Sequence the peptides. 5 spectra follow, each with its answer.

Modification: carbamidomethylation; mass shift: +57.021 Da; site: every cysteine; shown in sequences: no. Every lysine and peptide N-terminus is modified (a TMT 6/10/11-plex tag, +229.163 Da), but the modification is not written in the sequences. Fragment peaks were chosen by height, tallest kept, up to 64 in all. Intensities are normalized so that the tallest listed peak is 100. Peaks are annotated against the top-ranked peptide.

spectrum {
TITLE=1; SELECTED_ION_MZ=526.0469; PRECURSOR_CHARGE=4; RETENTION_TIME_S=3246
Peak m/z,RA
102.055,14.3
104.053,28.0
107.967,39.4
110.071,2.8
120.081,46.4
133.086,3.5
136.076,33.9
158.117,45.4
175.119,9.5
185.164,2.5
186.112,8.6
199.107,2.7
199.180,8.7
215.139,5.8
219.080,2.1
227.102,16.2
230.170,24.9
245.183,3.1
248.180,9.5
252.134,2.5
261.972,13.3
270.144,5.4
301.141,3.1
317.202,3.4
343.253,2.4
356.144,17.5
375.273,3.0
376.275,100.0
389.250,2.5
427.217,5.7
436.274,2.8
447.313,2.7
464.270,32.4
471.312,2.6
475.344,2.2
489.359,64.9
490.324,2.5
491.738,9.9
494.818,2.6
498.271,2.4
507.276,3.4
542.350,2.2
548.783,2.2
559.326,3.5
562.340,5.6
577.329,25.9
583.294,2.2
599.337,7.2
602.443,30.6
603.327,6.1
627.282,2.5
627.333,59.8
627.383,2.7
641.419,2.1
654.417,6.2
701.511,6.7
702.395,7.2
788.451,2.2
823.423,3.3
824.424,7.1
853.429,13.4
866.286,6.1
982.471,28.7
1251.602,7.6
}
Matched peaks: 376.275: y1 +K, 489.359: y2 +I, 245.183: y2 2+, 602.443: y3 +L, 701.511: y4 +V, 317.202: b1 +S, 464.270: b2 +F, 627.333: b3 +Y, 853.429: b5 +PE, 982.471: b6 +E, 1251.602: b9-H2O, 436.274: a2, 599.337: a3, 199.107: PE-CO internal, 219.080: SM internal, 227.102: PE internal, 356.144: PEE internal, 102.055: imm. E, 104.053: imm. M, 120.081: imm. F, 136.076: imm. Y, 230.170: intact tag
Match: SFYPEEISSMVLIK
P(correct): 99%
From protein: Heat shock 70 kDa protein cognate 4 (HSP70, B5AMI7) | Protein positions: 113-126 | Observed mass: 2100.158 Da

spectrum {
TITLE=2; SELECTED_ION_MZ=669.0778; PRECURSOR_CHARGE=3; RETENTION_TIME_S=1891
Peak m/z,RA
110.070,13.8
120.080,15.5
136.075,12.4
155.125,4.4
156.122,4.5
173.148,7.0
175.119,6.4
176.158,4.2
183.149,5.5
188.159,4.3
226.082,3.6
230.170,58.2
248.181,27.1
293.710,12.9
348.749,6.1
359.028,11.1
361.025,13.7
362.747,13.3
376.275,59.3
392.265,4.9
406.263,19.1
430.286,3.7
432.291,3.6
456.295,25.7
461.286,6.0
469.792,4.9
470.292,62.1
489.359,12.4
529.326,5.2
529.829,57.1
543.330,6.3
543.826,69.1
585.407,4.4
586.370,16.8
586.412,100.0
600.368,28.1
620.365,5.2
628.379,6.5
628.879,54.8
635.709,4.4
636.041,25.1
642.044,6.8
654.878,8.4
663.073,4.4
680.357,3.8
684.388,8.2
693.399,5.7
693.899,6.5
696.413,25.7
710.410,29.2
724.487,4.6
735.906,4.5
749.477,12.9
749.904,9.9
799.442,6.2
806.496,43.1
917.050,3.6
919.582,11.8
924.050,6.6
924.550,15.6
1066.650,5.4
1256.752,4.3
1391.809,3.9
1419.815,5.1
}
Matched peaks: 376.275: y1 +K, 489.359: y2 +I, 586.412: y3 +P, 293.710: y3 2+, 749.477: y4 +Y, 806.496: y5 +G, 919.582: y6 +I, 1066.650: y7 +F, 724.487: b2 +KH, 362.747: b2 2+, 406.263: b3 2+ +S, 470.292: b4 2+ +Q, 543.826: b5 2+ +F, 600.368: b6 2+ +I, 1256.752: b7 +G, 628.879: b7 2+, 1419.815: b8 +Y, 710.410: b8 2+, 461.286: b4-H2O 2+, 620.365: b7-NH3 2+, 663.073: parent-H2O 3+, 110.070: imm. H, 120.080: imm. F, 136.075: imm. Y, 230.170: intact tag
Match: KHSQFIGYPIK
P(correct): 99%
Observed mass: 2004.212 Da

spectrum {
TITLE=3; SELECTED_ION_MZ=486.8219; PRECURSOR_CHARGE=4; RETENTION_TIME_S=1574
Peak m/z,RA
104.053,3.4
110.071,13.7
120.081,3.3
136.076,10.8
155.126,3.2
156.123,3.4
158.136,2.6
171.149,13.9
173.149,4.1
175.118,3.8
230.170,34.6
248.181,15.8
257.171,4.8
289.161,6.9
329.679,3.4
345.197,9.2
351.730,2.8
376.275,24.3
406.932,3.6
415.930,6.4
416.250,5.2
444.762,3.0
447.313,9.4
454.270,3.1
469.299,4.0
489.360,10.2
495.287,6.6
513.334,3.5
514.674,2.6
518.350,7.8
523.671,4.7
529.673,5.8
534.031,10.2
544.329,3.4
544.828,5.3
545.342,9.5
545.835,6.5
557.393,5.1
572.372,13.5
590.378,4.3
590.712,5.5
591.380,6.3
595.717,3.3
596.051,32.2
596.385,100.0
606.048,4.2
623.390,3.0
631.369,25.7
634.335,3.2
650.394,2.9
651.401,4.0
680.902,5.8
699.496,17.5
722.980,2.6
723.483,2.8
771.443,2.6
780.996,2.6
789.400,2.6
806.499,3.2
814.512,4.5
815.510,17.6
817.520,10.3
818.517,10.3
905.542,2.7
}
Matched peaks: 376.275: y1 +K, 489.360: y2 +L, 699.496: y4 +PL, 557.393: y6 2+ +GK, 534.031: y8 3+ +KE, 345.197: b1 +D, 351.730: b2 2+ +K, 416.250: b3 2+ +E, 444.762: b4 2+ +G, 623.390: b5 2+ +K, 415.930: b5 3+, 523.671: b8 3+ +PLL, 230.170: intact tag
Match: DKEGKPLLK
P(correct): 99%
From protein: Elongation factor 2 (EF2, I0CF14) | Protein positions: 315-323 | Observed mass: 1943.258 Da

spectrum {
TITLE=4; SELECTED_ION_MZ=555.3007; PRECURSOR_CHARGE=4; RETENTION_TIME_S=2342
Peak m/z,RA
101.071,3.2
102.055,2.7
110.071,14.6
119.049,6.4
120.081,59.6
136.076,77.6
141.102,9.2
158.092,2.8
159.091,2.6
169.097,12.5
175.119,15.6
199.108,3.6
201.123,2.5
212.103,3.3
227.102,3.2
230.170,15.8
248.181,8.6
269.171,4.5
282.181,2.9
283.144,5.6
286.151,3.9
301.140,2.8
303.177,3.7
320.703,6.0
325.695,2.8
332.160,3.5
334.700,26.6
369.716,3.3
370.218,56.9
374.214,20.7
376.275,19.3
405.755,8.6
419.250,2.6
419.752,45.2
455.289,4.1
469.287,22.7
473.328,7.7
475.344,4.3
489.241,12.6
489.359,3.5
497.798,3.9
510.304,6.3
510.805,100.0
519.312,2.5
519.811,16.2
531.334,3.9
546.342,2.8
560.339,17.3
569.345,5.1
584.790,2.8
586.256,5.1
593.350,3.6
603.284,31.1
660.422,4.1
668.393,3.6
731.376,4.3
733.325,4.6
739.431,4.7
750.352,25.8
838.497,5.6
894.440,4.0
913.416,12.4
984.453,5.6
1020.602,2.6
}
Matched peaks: 175.119: y1 +R, 303.177: y2 +Q, 374.214: y3 +A, 489.241: y4 +D, 603.284: y5 +N, 750.352: y6 +F, 913.416: y7 +Y, 984.453: y8 +A, 531.334: b3 +TVT, 668.393: b4 +H, 334.700: b4 2+, 739.431: b5 +A, 370.218: b5 2+, 838.497: b6 +V, 419.752: b6 2+, 469.287: b7 2+ +V, 519.811: b8 2+ +T, 569.345: b9 2+ +V, 158.092: y1-NH3, 286.151: y2-NH3, 586.256: y5-NH3, 733.325: y6-NH3, 731.376: y13-H2O 2+, 325.695: b4-H2O 2+, 1020.602: b8-H2O, 510.805: b8-H2O 2+, 560.339: b9-H2O 2+, 141.102: PA-CO internal, 169.097: PA internal, 201.123: VT internal, 332.160: PAY internal, 101.071: imm. Q, 110.071: imm. H, 120.081: imm. F, 136.076: imm. Y, 230.170: intact tag
Match: TVTHAVVTVPAYFNDAQR
P(correct): 99%
Observed mass: 2217.174 Da

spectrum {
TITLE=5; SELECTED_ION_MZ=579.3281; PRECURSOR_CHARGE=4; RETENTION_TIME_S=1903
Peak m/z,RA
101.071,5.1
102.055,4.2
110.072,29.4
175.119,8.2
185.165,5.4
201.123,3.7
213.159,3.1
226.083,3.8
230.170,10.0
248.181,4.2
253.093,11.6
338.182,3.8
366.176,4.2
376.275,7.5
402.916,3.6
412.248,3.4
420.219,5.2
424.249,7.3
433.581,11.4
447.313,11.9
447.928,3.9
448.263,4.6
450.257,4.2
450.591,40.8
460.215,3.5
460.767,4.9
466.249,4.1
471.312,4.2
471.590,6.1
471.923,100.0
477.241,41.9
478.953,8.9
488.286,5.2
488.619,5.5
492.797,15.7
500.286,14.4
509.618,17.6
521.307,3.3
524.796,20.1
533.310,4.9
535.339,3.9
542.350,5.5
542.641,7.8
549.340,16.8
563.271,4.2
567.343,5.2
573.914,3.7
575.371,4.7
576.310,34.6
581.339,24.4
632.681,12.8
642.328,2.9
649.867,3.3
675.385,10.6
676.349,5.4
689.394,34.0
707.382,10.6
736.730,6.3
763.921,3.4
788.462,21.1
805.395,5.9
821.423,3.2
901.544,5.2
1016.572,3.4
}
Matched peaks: 175.119: y1 +R, 420.219: y4 +GST, 477.241: y5 +G, 576.310: y6 +V, 689.394: y7 +L, 788.462: y8 +V, 901.544: y9 +I, 1016.572: y10 +D, 460.767: b4 2+, 524.796: b5 2+ +Q, 581.339: b6 2+ +I, 649.867: b7 2+ +H, 433.581: b7 3+, 707.382: b8 2+ +D, 471.923: b8 3+, 763.921: b9 2+ +I, 509.618: b9 3+, 542.641: b10 3+ +V, 460.215: y5-NH3, 185.165: IV-CO internal, 213.159: IV internal, 253.093: HD internal, 366.176: IHD internal, 101.071: imm. Q, 110.072: imm. H, 230.170: intact tag
Match: M[Oxidation]DKAQIHDIVLVGGSTR
P(correct): 99%
From protein: Heat shock 70 kDa protein cognate 4 (HSP70, B5AMI7) | Protein positions: 326-342 | Observed mass: 2313.283 Da

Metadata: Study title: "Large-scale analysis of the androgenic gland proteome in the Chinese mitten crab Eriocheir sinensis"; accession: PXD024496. Taxon: Eriocheir sinensis. The digest was prepared with trypsin. Mass spectrometer Q Exactive HF, fragmentation HCD.